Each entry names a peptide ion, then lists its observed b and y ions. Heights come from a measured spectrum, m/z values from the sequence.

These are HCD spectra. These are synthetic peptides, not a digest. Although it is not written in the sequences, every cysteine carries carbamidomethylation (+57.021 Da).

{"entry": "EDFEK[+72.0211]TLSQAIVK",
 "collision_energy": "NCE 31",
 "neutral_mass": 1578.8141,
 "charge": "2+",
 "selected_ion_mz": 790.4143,
 "peakList": [[147.113, 75, "y1"], [246.181, 39, "y2"], [323.200, 2, "y6²⁺"], [359.265, 9, "y3"], [430.302, 9, "y4"], [468.221, 4, "b7²⁺"], [521.188, 12, "b4"], [530.324, 13, "y9²⁺"], [558.361, 14, "y5"], [594.845, 2, "y10²⁺"], [611.285, 9, "b10²⁺"], [645.393, 43, "y6"], [668.380, 10, "y11²⁺"], [758.477, 39, "y7"], [822.352, 6, "b6"], [859.525, 100, "y8"], [1022.468, 2, "b8"], [1059.641, 73, "y9"], [1188.683, 22, "y10"]]}

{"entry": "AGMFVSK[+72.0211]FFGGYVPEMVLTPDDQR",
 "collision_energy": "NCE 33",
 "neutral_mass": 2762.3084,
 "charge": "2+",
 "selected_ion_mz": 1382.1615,
 "peakList": [[175.119, 12, "y1"], [260.106, 12, "b3"], [303.178, 100, "y2"], [407.175, 10, "b4"], [418.204, 35, "y3"], [630.284, 62, "y5"], [731.332, 31, "y6"], [844.416, 21, "y7"], [940.460, 8, "b8"], [943.484, 12, "y8"], [1074.525, 8, "y9"], [1203.567, 6, "y10"], [1300.620, 92, "y11"], [1399.689, 20, "y12"], [1562.752, 8, "y13"], [1619.773, 9, "y14"], [1676.795, 20, "y15"], [1823.863, 15, "y16"]]}

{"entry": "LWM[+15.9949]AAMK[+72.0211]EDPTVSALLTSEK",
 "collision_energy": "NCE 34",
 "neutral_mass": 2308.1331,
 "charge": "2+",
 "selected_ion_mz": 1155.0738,
 "peakList": [[147.113, 17, "y1"], [300.171, 41, "b2"], [363.187, 19, "y3"], [447.206, 32, "b3"], [464.235, 33, "y4"], [518.243, 20, "b4"], [577.319, 33, "y5"], [589.280, 37, "b5"], [690.403, 29, "y6"], [720.321, 12, "b6"], [761.440, 18, "y7"], [848.472, 44, "y8"], [920.437, 12, "b7"], [1145.641, 100, "y11"], [1260.668, 38, "y12"], [1389.711, 32, "y13"], [1589.827, 29, "y14"], [1720.867, 25, "y15"]]}

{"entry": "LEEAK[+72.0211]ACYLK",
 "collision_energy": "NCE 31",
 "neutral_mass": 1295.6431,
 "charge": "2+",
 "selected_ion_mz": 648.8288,
 "peakList": [[147.113, 41, "y1"], [243.134, 100, "b2"], [260.197, 15, "y2"], [372.177, 37, "b3"], [423.260, 19, "y3"], [427.726, 1, "y6²⁺"], [443.214, 8, "b4"], [575.776, 1, "b9²⁺"], [643.330, 2, "b5"], [854.444, 2, "y6"]]}

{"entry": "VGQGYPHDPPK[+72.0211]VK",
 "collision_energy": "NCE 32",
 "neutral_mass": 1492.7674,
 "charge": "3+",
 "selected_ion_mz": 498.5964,
 "peakList": [[147.113, 31, "y1"], [157.097, 38, "b2"], [246.181, 12, "y2"], [320.705, 5, "y5²⁺"], [342.177, 1, "b4"], [370.180, 3, "b7²⁺"], [446.297, 3, "y3"], [446.748, 7, "y7²⁺"], [495.274, 45, "y8²⁺"], [505.241, 2, "b5"], [524.746, 1, "b10²⁺"], [543.350, 5, "y4"], [576.806, 2, "y9²⁺"], [605.317, 13, "y10²⁺"], [640.403, 100, "y5"], [669.346, 9, "y11²⁺"], [674.338, 1, "b12²⁺"], [697.857, 31, "y12²⁺"], [739.352, 3, "b7"], [755.430, 10, "y6"], [854.379, 1, "b8"], [892.489, 2, "y7"], [989.541, 18, "y8"], [1152.605, 1, "y9"], [1209.626, 1, "y10"], [1248.601, 3, "b11"]]}